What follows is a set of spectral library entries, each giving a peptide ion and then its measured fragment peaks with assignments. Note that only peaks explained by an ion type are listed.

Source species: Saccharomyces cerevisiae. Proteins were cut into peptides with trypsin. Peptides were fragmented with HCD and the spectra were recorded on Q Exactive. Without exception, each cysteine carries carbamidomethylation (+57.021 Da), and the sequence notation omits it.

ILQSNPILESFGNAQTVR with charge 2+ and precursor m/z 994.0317
(1431.766 100%) "y13"
(1108.535 59%) "y10"
(979.478 50%) "y9"
(1222.625 39%) "y11 13C"
(1221.612 38%) "y11"
(1632.815 17%) "y15"
(892.460 13%) "y8"
(538.294 13%) "b5-H2O"
(227.174 12%) "b2"
(745.399 11%) "y7"
(355.234 11%) "b3"
(199.178 10%) "a2"
(242.147 8%) "int. LQ"
(175.118 7%) "y1"
Est. probability: 0.99